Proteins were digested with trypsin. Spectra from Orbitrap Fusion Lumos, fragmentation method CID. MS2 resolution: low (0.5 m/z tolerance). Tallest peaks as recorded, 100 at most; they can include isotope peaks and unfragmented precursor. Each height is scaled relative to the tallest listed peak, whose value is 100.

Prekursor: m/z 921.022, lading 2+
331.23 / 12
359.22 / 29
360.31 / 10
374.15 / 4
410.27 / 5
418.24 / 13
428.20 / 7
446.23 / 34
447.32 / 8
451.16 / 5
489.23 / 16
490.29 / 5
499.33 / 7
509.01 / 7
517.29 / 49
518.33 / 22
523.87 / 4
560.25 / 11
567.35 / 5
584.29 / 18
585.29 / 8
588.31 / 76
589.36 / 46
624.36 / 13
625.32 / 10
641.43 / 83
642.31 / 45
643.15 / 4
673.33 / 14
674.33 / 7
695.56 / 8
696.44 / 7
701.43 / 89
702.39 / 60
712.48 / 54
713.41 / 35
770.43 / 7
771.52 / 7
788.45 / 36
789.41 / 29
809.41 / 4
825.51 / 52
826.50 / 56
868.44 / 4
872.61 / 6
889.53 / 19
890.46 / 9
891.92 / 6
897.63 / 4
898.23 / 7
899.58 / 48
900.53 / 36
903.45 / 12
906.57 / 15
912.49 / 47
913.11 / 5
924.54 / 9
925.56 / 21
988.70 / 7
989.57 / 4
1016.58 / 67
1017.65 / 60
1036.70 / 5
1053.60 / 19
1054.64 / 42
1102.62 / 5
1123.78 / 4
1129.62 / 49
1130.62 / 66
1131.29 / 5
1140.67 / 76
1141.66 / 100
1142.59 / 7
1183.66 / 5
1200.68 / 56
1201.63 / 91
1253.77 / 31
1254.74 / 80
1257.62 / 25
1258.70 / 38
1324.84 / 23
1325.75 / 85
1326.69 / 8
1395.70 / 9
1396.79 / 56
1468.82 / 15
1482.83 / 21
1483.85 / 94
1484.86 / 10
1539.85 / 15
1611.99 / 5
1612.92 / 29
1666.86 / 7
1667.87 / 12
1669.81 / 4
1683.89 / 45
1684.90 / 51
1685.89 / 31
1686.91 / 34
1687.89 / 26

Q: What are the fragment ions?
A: 374.15: y3, 584.29: y5, 641.43: y6, 712.48: y7, 825.51: y8, 924.54: y9, 1053.60: y10, 1140.67: y11, 1253.77: y12, 1324.84: y13, 1395.70: y14, 1482.83: y15, 359.22: b1, 446.23: b2, 517.29: b3, 588.31: b4, 701.43: b5, 788.45: b6, 1016.58: b8, 1129.62: b9, 1200.68: b10, 1257.62: b11, 1666.86: b15, 567.35: y5-NH3, 624.36: y6-NH3, 906.57: y9-H2O, 1036.70: y10-NH3, 1123.78: y11-NH3, 428.20: b2-H2O, 499.33: b3-H2O, 770.43: b6-H2O, 899.58: b7-H2O, 1183.66: b10-NH3, 331.23: a1, 418.24: a2, 489.23: a3, 560.25: a4, 673.33: a5, 889.53: a7, 360.31: b1 13C, 447.32: b2 13C, 518.33: b3 13C, 585.29: y5 13C, 642.31: y6 13C

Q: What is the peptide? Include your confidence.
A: (tmt)-ESAALSEVLAGPLAQR
Est. probability: 0.99

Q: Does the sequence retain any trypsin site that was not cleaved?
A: Zero missed sites.

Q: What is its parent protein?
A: Rho GTPase-activating protein 4 (ARHGAP4, P98171), residues 116 to 131.